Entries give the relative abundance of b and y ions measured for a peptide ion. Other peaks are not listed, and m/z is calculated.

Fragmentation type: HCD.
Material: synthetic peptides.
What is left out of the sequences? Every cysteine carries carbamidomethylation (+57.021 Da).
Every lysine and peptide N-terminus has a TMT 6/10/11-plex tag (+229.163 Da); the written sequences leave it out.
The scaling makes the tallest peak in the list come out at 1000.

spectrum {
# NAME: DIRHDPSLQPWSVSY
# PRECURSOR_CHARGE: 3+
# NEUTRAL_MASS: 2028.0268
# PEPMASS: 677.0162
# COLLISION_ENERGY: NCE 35
mass/charge	RA	label
646.3514	1000	b9^2+
433.7377	490	b5^2+
269.1132	380	y2
182.0812	320	y1
582.3221	210	b8^2+
866.4682	150	b5
345.1971	120	b1
525.7802	110	b7^2+
694.8778	90	b10^2+
787.9175	70	b11^2+
831.4335	70	b12^2+
1291.6956	50	b9
482.2641	20	b6^2+
614.3823	20	b3
1163.6371	20	b8
376.2242	10	b4^2+
738.3457	10	y6
880.9677	10	b13^2+
}

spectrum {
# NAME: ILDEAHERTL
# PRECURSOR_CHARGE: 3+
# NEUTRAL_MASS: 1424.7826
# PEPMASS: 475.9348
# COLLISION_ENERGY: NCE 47
mass/charge	RA	label
571.3653	1000	b3
343.2543	776	b1
518.2933	328	y4
456.3383	313	b2
389.2507	179	y3
700.4079	179	b4
542.2751	104	y9^2+
655.3522	104	y5
233.1496	90	y2
328.1797	90	y5^2+
132.1019	45	y1
726.3893	45	y6
771.4450	45	b5
970.4589	15	y8
}

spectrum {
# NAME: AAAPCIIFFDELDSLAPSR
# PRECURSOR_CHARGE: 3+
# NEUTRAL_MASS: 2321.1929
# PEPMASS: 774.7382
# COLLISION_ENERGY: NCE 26
mass/charge	RA	label
359.2037	1000	y3
430.2408	630	y4
926.5331	590	b7
813.4490	510	b6
745.3839	350	y7
1073.6016	260	b8
700.3650	250	b5
1249.6060	240	y11
1102.5375	220	y10
443.2816	210	b3
1396.6743	180	y12
630.3569	130	y6
543.3250	100	y5
858.4680	100	y8
1220.6699	90	b9
175.1190	70	y1
987.5106	70	y9
}

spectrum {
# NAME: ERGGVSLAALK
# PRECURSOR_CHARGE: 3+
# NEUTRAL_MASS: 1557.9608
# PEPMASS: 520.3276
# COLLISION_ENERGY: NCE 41
mass/charge	RA	label
376.2757	1000	y1
489.3598	730	y2
560.3969	720	y3
500.2929	650	b8^2+
631.4340	610	y4
408.2323	520	b6^2+
464.7743	430	b7^2+
535.8114	330	b9^2+
815.4573	230	b6
999.5784	150	b8
1070.6156	150	b9
928.5413	130	b7
315.1821	90	b4^2+
744.5181	80	y5
258.1606	70	b2^2+
364.7163	70	b5^2+
592.3535	70	b10^2+
831.5501	70	y6
728.4252	60	b5
359.2128	50	b1
515.3139	40	b2
600.8849	40	y10^2+
629.3568	40	b4
1044.6615	40	y9
1183.6996	40	b10
245.1835	20	y2^2+
286.6713	20	b3^2+
572.3354	10	b3
987.6400	10	y8
}

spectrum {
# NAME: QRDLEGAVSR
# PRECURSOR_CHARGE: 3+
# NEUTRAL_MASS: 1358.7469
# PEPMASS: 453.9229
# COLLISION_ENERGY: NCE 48
mass/charge	RA	label
175.1190	1000	y1
489.2780	727	y5
315.1821	596	b3^2+
358.2288	515	b1
464.7561	515	b6^2+
262.1510	354	y2
436.2454	283	b5^2+
618.3206	242	y6
361.2194	202	y3
257.6686	151	b2^2+
432.2565	141	y4
731.4046	141	y7
500.2747	111	b7^2+
846.4316	111	y8
371.7241	61	b4^2+
928.5049	61	b6
514.3299	30	b2
871.4835	30	b5
999.5421	30	b7
501.7700	20	y9^2+
629.3568	20	b3
549.8089	10	b8^2+
}

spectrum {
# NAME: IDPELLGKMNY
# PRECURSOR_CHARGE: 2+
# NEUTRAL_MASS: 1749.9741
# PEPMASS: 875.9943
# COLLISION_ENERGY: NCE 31
mass/charge	RA	label
458.2812	1000	b2
1293.7074	720	y9
841.4440	190	y5
343.2543	150	b1
785.4574	140	b10^2+
1408.7344	140	y10
662.9156	110	b8^2+
954.5280	110	y6
728.4359	90	b9^2+
797.4606	90	b5
910.5447	90	b6
1067.6121	90	y7
684.3766	80	b4
784.4225	40	y4
967.5662	30	b7
1196.6547	20	y8
555.3340	10	b3
}

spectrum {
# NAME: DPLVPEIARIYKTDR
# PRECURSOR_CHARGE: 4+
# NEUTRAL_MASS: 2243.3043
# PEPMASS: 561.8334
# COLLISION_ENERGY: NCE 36
mass/charge	RA	label
555.3340	1000	b3
795.9619	840	y11^2+
690.7382	710	b14^3+
175.1190	660	y1
345.1971	570	b1
530.9770	480	y11^3+
634.0454	470	y14^3+
455.6119	430	y9^3+
654.4024	420	b4
442.2499	330	b2
845.4961	140	y12^2+
880.4977	90	b6
512.8030	80	y6^2+
563.9998	70	y12^3+
682.9142	60	y9^2+
902.0381	60	y13^2+
950.5645	60	y14^2+
747.4355	50	y10^2+
610.8636	40	b9^2+
290.1459	20	y2
417.9172	20	y8^3+
601.6945	20	y13^3+
667.4057	20	b10^2+
}

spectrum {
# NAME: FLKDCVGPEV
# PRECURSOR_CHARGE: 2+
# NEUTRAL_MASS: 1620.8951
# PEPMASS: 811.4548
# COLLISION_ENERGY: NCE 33
mass/charge	RA	label
752.9153	1000	b9^2+
611.3569	748	b6^2+
639.8677	717	b7^2+
561.8228	454	b5^2+
344.1816	263	y3
377.2386	172	b1
962.6075	172	b4
401.2031	162	y4
1278.7280	141	b7
1122.6382	121	b5
1221.7065	121	b6
688.3940	91	b8^2+
1132.5870	91	y8
490.3227	81	b2
660.3021	81	y6
1245.6710	71	y9
847.5806	40	b3
500.2715	30	y5
247.1288	20	y2
}

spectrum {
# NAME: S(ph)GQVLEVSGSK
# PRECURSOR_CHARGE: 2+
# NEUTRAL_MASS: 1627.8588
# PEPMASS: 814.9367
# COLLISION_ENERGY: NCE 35
mass/charge	RA	label
607.3613	1000	y4
706.4297	630	y5
520.3292	590	y3
376.2757	560	y1
835.4723	430	y6
948.5563	430	y7
397.1686	420	b1
582.2486	290	b3
463.3078	270	y2
681.3170	230	b4
1047.6248	170	y8
1232.7048	150	y10
794.4011	110	b5
923.4437	100	b6
454.1900	50	b2
1175.6833	40	y9
1022.5121	30	b7
}

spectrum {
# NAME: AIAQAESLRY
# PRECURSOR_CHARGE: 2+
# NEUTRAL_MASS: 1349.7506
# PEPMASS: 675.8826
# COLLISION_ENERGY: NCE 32
mass/charge	RA	label
301.2073	1000	b1
585.3456	950	b9^2+
813.4668	740	b6
538.2984	730	y4
414.2914	720	b2
613.3871	620	b4
937.4738	600	y8
1050.5579	520	y9
684.4242	450	b5
900.4988	370	b7
485.3285	340	b3
866.4366	200	y7
738.3781	190	y6
338.1823	110	y2
1013.5829	100	b8
182.0812	70	y1
451.2664	70	y3
}